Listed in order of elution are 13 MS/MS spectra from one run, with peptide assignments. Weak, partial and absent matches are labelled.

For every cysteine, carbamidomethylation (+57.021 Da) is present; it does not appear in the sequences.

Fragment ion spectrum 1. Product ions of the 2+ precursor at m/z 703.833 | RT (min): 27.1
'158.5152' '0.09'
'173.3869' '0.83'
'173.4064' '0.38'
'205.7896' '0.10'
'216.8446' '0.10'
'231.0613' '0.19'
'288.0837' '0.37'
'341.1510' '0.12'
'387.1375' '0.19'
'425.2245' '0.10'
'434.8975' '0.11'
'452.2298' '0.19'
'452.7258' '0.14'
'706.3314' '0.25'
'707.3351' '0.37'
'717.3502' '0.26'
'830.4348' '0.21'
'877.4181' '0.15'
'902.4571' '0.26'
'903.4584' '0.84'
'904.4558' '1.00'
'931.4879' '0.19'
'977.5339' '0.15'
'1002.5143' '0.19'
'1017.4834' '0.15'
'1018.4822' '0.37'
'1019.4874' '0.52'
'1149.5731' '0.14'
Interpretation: EQM(ox)ATLNEVERA, good
Fragment annotation: 387.14 is b3-H2O | 717.35 is y6 | 830.43 is y7 | 931.49 is y8 | 1002.51 is y9 | 1149.57 is y10

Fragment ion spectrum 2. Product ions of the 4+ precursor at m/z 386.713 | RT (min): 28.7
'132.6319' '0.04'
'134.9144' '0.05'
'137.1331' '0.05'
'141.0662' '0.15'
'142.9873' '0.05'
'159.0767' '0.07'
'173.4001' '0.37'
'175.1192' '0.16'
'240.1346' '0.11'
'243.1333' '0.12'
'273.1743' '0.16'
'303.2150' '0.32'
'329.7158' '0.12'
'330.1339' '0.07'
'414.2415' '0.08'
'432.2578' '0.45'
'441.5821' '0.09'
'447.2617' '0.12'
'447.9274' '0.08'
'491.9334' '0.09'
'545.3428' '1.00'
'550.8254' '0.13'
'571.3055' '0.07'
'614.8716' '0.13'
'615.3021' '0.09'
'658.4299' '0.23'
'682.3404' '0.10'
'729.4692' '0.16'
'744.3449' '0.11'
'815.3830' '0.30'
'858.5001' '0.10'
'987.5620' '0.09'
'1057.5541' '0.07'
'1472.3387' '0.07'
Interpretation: ADEKIEQ(deam)AIIEKR, firm
Fragment annotation: 159.08 is a2 | 175.12 is y1 | 243.13 is internal IE | 273.17 is y4 2+ | 303.22 is y2 | 329.72 is y5 2+ | 330.13 is internal EQ(deam)A | 414.24 is y3-H2O | 432.26 is y3 | 545.34 is y4 | 550.83 is y9 2+ | 614.87 is y10 2+ | 658.43 is y5 | 729.47 is y6 | 815.38 is b7 | 858.50 is y7 | 987.56 is y8

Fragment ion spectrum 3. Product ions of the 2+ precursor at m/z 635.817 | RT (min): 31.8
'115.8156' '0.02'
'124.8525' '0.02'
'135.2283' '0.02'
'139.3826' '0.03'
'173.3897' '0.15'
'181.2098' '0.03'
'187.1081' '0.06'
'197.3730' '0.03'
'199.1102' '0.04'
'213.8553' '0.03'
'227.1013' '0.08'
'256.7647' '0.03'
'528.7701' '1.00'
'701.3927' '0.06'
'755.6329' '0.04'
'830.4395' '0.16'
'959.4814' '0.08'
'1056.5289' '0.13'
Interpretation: DVPEEGDLLQR, good
Fragment annotation: 187.11 is a2 | 227.10 is internal PE | 528.77 is y9 2+ | 701.39 is y6 | 830.44 is y7 | 959.48 is y8 | 1056.53 is y9

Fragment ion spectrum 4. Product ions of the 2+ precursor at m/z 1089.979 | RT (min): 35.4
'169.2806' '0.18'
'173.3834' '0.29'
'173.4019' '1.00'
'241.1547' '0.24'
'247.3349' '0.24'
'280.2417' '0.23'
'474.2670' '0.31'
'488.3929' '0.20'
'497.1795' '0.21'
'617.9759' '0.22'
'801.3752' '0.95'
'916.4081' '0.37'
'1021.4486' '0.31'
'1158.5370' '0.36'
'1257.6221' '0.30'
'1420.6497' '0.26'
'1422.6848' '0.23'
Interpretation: M(ox)PGAADEAYVEIDPDN(deam)GEIR, tentative; MP(ox)GAADEAYVEIDPDN(deam)GEIR, tentative
Fragment annotation for the first candidate: 474.27 is y4 | 801.38 is y7 | 916.41 is y8 | 1021.45 is b10 | 1158.54 is y10 | 1420.65 is y12

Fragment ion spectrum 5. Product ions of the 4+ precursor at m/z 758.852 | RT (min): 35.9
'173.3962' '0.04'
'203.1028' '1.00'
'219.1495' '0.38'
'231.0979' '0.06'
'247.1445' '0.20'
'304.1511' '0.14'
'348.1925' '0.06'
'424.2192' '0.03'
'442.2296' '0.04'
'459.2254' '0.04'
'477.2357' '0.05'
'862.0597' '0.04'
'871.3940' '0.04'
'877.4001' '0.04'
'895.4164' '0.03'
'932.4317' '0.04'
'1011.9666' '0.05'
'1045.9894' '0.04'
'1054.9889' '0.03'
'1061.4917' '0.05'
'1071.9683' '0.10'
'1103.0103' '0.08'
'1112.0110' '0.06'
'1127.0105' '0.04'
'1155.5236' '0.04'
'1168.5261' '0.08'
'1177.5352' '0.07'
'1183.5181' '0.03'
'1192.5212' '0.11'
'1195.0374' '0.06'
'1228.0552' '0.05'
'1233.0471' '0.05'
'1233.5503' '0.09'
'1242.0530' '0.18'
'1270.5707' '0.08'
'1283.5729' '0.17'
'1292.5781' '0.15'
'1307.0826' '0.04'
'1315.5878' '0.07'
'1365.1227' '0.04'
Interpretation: FVTEMNSYAQSLGLHHTHYGDPSGVTPS, good
Fragment annotation: 203.10 is y2 | 219.15 is a2 | 231.10 is internal TE | 247.14 is b2 | 304.15 is y3 | 348.19 is b3 | 442.23 is y5-H2O | 459.23 is b4-H2O | 477.24 is b4 | 877.40 is b24 3+ | 1195.04 is b21 2+ | 1307.08 is b24-NH3 2+ | 1315.59 is b24 2+ | 1365.12 is b25 2+

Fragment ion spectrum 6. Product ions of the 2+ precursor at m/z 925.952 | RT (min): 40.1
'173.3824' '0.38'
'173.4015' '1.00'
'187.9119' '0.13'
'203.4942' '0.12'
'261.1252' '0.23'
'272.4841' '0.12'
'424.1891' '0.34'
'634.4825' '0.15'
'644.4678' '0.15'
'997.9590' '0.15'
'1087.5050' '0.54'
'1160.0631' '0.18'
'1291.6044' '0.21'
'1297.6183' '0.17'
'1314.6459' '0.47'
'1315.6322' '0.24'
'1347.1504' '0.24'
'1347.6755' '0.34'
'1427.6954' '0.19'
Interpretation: PYYLNLANEYSYNVK, good
Fragment annotation: 261.13 is b2 | 424.19 is b3 | 1087.51 is y9 | 1297.62 is y11-NH3 | 1314.65 is y11 | 1427.70 is y12

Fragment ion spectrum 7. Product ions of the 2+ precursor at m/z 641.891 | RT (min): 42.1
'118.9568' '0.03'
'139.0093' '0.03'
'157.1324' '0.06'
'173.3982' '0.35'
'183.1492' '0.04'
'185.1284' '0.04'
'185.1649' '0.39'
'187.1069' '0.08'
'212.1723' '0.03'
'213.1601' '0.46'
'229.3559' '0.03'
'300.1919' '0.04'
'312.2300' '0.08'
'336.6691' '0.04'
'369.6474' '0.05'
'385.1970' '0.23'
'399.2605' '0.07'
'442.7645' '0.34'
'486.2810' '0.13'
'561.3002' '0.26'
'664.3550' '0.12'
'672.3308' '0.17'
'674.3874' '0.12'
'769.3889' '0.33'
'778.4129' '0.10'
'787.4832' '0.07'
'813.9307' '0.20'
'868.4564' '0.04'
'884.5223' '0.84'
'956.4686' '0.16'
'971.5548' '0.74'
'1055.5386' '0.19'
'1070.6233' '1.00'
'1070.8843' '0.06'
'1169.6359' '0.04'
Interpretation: LVVSPLIGLESR, good
Fragment annotation: 185.16 is a2 | 187.11 is internal VS | 213.16 is b2 | 312.23 is b3 | 399.26 is b4 | 442.76 is y8 2+ | 486.28 is y9 2+ | 561.30 is y5 | 674.39 is y6 | 884.52 is y8 | 971.55 is y9 | 1070.62 is y10

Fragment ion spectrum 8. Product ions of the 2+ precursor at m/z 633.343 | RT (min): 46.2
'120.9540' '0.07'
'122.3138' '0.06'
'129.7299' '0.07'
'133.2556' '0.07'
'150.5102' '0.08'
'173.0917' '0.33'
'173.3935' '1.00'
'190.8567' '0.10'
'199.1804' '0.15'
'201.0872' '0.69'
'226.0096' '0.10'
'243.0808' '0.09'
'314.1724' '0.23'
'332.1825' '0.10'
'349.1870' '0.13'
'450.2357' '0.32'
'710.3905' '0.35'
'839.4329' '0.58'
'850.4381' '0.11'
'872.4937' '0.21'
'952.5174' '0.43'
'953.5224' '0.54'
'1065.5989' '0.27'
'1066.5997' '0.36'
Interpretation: AEIIEFLTW(ox)K, fair
Fragment annotation: 173.09 is a2 | 201.09 is b2 | 314.17 is b3 | 349.19 is y2 | 450.24 is y3 | 710.39 is y5 | 839.43 is y6 | 952.52 is y7 | 1065.60 is y8

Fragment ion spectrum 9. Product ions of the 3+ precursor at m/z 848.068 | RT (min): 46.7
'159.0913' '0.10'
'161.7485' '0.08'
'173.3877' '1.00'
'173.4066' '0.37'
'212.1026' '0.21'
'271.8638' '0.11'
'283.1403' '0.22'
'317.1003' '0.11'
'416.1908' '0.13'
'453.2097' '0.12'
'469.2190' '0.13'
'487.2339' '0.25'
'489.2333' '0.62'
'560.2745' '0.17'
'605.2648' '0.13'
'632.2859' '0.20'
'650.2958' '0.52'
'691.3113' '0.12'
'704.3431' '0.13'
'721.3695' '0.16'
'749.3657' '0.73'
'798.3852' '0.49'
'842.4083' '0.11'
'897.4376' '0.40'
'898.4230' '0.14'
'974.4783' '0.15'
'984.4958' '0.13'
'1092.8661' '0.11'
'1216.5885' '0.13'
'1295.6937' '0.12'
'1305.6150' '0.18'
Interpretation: SAWAAYVPGAFPDNVVSYSAPNAST, good
Fragment annotation: 159.09 is W immonium | 212.10 is internal PN | 283.14 is internal APN | 416.19 is b4 | 469.22 is b5-H2O | 487.23 is b5 | 489.23 is y5 | 560.27 is y6 | 632.29 is b6-H2O | 650.30 is b6 | 721.37 is a7 | 749.37 is b7 | 974.48 is b10

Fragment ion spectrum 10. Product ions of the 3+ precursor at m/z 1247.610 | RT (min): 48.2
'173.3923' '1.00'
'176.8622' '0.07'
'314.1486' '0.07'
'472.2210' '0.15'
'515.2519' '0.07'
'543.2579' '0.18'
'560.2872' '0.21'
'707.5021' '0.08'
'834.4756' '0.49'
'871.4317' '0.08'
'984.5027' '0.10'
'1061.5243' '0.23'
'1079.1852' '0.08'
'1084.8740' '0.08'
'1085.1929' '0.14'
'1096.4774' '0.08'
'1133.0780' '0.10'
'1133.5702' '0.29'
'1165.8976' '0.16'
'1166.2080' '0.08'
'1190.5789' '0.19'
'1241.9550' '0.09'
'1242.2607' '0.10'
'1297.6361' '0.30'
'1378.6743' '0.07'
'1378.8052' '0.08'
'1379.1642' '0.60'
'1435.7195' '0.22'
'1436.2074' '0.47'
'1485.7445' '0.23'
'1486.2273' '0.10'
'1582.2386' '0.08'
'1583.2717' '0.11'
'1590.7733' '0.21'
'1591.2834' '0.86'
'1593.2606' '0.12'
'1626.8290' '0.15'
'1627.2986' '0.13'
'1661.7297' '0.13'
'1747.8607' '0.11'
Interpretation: FVAGNAPDVIYVN(deam)N(deam)GGESSTFMADHVLVPLNSYIK, fair
Fragment annotation: 314.15 is internal AGNA | 472.22 is b5-NH3 | 543.26 is b6-NH3 | 560.29 is b6 | 834.48 is y7 | 871.43 is b9 | 984.50 is b10 | 1133.08 is y21 2+ | 1190.58 is y22 2+ | 1241.96 is prec-NH3 3+ | 1297.64 is y24 2+ | 1379.16 is y25 2+ | 1435.72 is y26 2+ | 1590.77 is b16 | 1591.28 is y29 2+ | 1626.83 is y30 2+ | 1747.86 is y33 2+

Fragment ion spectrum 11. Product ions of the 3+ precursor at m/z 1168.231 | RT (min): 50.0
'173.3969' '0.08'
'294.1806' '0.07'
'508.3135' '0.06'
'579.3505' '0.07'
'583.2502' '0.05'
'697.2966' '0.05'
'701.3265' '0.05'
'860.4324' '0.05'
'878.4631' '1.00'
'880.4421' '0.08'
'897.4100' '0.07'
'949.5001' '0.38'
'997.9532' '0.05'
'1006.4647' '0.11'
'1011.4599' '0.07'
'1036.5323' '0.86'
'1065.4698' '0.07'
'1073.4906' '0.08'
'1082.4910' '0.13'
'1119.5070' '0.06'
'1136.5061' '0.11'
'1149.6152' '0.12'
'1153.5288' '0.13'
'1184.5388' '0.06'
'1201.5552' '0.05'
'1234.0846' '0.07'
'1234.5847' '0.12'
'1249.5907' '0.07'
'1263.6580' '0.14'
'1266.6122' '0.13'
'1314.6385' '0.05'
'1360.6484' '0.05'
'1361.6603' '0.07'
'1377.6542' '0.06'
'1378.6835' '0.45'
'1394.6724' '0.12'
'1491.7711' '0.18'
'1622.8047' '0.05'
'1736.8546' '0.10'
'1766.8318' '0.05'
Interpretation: YFSNANSLNAALQSGQ(deam)VNMIDNLSAPSDATLFK, fair; YFSNANSLNAALQ(deam)SGQVNMIDNLSAPSDATLFK, speculative
Fragment annotation for the first candidate: 294.18 is y2 | 508.31 is y4 | 579.35 is y5 | 583.25 is b5 | 697.30 is b6 | 878.46 is y8 | 897.41 is b8 | 949.50 is y9 | 1011.46 is b9 | 1036.53 is y10 | 1065.47 is b10-NH3 | 1082.49 is b10 | 1136.51 is b11-NH3 | 1149.62 is y11 | 1153.53 is b11 | 1249.59 is b12-NH3 | 1263.66 is y12 | 1266.61 is b12 | 1361.66 is y13-NH3 | 1377.65 is b13-NH3 | 1378.68 is y13 | 1394.67 is b13 | 1491.77 is y14 | 1622.80 is y15 | 1736.85 is y16 | 1766.83 is b17

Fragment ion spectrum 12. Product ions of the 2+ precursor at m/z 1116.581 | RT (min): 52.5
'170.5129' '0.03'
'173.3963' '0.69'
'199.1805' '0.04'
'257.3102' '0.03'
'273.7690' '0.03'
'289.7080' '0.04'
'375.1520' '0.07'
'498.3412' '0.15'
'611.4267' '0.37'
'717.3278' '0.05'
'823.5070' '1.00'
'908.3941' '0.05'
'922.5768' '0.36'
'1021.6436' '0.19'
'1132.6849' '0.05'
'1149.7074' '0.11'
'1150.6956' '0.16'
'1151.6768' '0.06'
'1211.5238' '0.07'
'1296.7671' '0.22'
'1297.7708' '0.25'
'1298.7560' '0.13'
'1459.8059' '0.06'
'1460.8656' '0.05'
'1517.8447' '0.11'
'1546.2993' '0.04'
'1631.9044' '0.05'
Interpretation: LLGDDSNGYFQ(deam)VVPDLPILR, tentative; LLGDDSN(deam)GYFQVVPDLPILR, speculative
Fragment annotation for the first candidate: 199.18 is a2 | 498.34 is y4 | 611.43 is y5 | 823.51 is y7 | 922.58 is y8 | 1021.64 is y9 | 1132.68 is y10-H2O | 1150.70 is y10 | 1211.52 is b11 | 1297.77 is y11 | 1517.84 is y13 | 1631.90 is y14

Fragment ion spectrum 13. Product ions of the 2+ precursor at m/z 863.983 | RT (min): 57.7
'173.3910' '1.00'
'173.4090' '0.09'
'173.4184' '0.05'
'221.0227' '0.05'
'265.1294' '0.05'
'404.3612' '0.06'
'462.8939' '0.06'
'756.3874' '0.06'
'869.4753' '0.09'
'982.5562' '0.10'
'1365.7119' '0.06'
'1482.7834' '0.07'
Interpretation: LAESGIGQLLSLGDQIL, good
Fragment annotation: 756.39 is b8 | 869.48 is b9 | 982.56 is b10 | 1482.78 is b15

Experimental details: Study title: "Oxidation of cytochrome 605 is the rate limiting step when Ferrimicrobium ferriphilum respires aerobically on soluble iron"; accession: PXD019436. Sample organism: Ferrimicrobium acidiphilum DSM 19497. The sample: run type: fraction series; strain: DSM 19497; material: cells; fraction: basic reverse phase fraction 02. Digestion was done with trypsin. Data were collected with HCD fragmentation on Orbitrap Fusion.